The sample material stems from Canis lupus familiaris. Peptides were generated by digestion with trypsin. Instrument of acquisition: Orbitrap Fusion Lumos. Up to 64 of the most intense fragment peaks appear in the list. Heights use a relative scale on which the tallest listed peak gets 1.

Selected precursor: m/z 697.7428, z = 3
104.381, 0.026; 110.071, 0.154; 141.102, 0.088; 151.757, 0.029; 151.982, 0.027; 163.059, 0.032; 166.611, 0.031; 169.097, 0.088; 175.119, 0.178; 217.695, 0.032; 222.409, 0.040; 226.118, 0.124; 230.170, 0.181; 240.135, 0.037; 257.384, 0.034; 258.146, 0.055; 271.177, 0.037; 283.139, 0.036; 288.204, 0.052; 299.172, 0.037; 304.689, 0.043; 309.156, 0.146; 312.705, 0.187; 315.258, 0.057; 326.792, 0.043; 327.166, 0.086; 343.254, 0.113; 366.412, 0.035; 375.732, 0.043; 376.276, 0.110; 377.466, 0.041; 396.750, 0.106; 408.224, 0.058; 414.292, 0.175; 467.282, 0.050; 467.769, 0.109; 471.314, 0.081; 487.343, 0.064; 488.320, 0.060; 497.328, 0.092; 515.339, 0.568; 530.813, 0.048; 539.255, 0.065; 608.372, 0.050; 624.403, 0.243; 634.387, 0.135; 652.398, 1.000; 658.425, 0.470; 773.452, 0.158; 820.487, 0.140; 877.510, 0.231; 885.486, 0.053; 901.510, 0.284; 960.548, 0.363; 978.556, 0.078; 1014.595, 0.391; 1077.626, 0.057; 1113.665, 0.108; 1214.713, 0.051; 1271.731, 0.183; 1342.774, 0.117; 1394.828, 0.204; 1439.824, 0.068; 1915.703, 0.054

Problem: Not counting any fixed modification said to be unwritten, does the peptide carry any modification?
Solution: Yes (a TMT 6/10/11-plex tag on the N-terminus).

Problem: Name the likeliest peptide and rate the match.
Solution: [TMT6plex]-LATHPAGTVLQDGISLIR [high, 99%]

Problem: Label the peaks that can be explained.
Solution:
ion	m/z
b4	652.398
b3	515.339
y6	658.425
y9	1014.595
b8-H2O	960.548
y8	901.510
a4	624.403
b7	877.510
y12	1271.731
cleaved tag	230.170
y1	175.119
b2	414.292
y7	773.452
imm H	110.071
b6	820.487
b4-H2O	634.387
int PAG	226.118
y13	1342.774
b1	343.254
y10	1113.665
b3-H2O	497.328
int PA-CO	141.102
int PA	169.097
int PAGT	327.166
b8	978.556
y14	1439.824
a3	487.343
y4	488.320
b9	1077.626
a1	315.258
int GTV	258.146
y2	288.204
y11	1214.713
int GTV-H2O	240.135
y2-NH3	271.177

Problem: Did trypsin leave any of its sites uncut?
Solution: There are none.

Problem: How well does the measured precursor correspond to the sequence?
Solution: m/z calculated: 697.7423. Resulting error: +0.7 ppm.

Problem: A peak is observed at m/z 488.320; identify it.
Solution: m/z 488.320 is identified as y4, representing the last 4 residues (SLIR), charge 1+.

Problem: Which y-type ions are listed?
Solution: y1, y2, y4, y6, y7, y8, y9, y10, y11, y12, y13 and y14.